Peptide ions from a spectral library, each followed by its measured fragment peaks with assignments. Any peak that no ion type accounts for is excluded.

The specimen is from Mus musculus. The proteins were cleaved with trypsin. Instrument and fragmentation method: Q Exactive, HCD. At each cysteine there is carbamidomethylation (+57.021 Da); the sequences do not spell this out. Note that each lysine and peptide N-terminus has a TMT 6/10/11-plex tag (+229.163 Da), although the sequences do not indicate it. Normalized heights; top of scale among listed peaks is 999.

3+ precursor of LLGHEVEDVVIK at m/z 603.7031
102.056[151] (E immonium); 110.072[817] (H immonium); 201.123[46] (int. EV-CO)
211.108[26] (int. EV-H2O); 227.067[22] (int. ED-H2O); 229.119[75] (int. EV)
230.171[527] (tag ion); 245.077[65] (int. ED); 267.111[27] (int. HE)
315.260[77] (a1); 325.713[686] (b4++); 343.255[199] (b1)
344.146[91] (int. VED); 376.276[593] (y1); 381.229[69] (b5-H2O++)
390.235[999] (b5++); 439.769[222] (b6++); 456.340[162] (b2)
489.361[584] (y2); 504.291[126] (b7++); 513.361[736] (b3)
552.798[54] (b8-H2O++); 553.301[72] (b8-H2O++ M+1); 561.804[324] (b8++)
588.429[342] (y3); 622.424[111] (a4); 650.421[262] (b4)
687.498[105] (y4); 779.460[29] (b5); 802.523[53] (y5)
931.567[24] (y6); 1122.602[18] (b8)
Chance of being right: 0.99

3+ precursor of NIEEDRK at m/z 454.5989
102.056[131] (E immonium); 112.088[37] (R-NH3 immonium); 230.171[999] (tag ion)
258.180[57] (y2-NH3++); 266.692[477] (y2++); 315.691[30] (y3-NH3++)
316.218[59] (a1); 324.206[296] (y3++); 344.214[375] (b1)
376.276[252] (y1); 388.727[91] (y4++); 429.303[131] (a2)
457.298[265] (b2); 509.792[30] (y6++); 515.349[49] (y2-NH3)
558.346[44] (a3); 586.341[242] (b3); 630.378[52] (y3-NH3)
687.393[42] (a4); 715.383[102] (b4); 830.413[92] (b5)
Chance of being right: 0.99

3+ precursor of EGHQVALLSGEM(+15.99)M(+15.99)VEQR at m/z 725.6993
101.072[141] (Q immonium); 110.072[46] (H immonium); 175.119[46] (y1)
183.113[22] (int. LS-H2O); 200.140[19] (int. QV-CO); 201.124[12] (int. LS)
228.134[17] (int. QV); 230.171[55] (tag ion); 277.151[87] (b3++)
286.151[13] (y2-NH3); 299.172[15] (int. QVA); 303.178[91] (y2)
331.219[11] (a1); 332.175[30] (b4-H2O++); 341.180[999] (b4++)
359.214[35] (b1); 381.710[19] (b5-H2O++); 382.198[24] (b5-NH3++)
390.714[450] (b5++); 414.210[10] (y3-H2O); 416.235[76] (b2)
417.720[34] (b6-NH3++); 426.233[459] (b6++); 432.221[34] (y3)
482.775[37] (b7++); 525.299[80] (a3); 531.290[23] (y4)
553.294[352] (b3); 614.327[19] (y5-CH4SO); 681.352[65] (b4)
761.362[15] (y6-CH4SO); 780.422[28] (b5); 851.460[33] (b6)
947.428[26] (y8-CH4SO); 964.542[21] (b7); 1034.460[37] (y9-CH4SO)
Chance of being right: 0.99

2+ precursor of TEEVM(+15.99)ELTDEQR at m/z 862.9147
102.055[39] (E immonium); 112.087[31] (R-NH3 immonium); 157.109[79] (y1-H2O)
158.093[177] (y1-NH3); 175.119[484] (y1); 217.082[39] (int. TD)
230.170[589] (tag ion); 286.152[138] (y2-NH3); 303.178[613] (y2)
303.223[50] (a1); 331.219[220] (b1); 414.210[45] (y3-H2O)
432.220[553] (y3); 432.265[54] (a2); 460.261[326] (b2)
547.247[77] (y4); 561.309[162] (a3); 589.303[545] (b3)
631.269[36] (y5-NH3); 648.298[37] (y5); 660.377[349] (a4)
688.371[324] (b4); 761.377[87] (y6); 771.408[133] (b5-CH4SO)
830.915[999] (p-CH4SO++); 890.420[33] (y7); 900.451[250] (b6-CH4SO)
964.446[36] (b6); 973.457[109] (y8-CH4SO); 1013.531[114] (b7-CH4SO)
1072.524[92] (y9-CH4SO); 1201.566[45] (y10-CH4SO); 1229.609[131] (b9-CH4SO)
1358.652[38] (b10-CH4SO)
Chance of being right: 0.99